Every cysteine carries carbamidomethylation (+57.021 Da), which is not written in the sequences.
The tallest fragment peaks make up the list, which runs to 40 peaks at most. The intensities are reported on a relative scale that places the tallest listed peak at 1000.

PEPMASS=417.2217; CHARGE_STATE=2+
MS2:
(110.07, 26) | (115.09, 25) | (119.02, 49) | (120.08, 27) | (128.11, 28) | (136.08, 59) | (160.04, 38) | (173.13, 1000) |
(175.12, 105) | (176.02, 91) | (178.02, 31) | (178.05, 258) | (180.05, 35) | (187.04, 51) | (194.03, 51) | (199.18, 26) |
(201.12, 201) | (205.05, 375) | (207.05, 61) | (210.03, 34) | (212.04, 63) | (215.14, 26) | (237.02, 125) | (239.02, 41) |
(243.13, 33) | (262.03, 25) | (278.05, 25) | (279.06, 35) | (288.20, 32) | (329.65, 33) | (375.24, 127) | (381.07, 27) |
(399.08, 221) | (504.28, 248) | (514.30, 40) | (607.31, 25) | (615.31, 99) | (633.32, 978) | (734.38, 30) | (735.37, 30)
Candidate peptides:
1. SLEESIR | confident, 99%
Mods: none
Chemical formula: C34H60N10O14
Matched intensity: 59%
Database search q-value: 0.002
Neutral mass: 832.429 Da
Termini: one end was not made by the enzyme
Residues whose order the peaks leave open: S1-L2
Fragment matches: 173.13 a2, 633.32 y5, 504.28 y4, 201.12 b2, 375.24 y3, 175.12 y1, 615.31 y5-H2O, 243.13 int LE, 288.20 y2, 215.14 int LE-CO

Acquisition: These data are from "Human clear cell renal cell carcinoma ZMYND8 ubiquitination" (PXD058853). The sample was prepared from Homo sapiens. The sample: strain: HEK293T; material: cell lysate immunoprecipitate; genotype: overexpression of tagged ZMYND8, ubiquitin and SPOP. The digest was prepared with trypsin. Recorded on LTQ Orbitrap Elite. Fragment m/z values are singly charged equivalents where a charge could be assigned, and as recorded otherwise.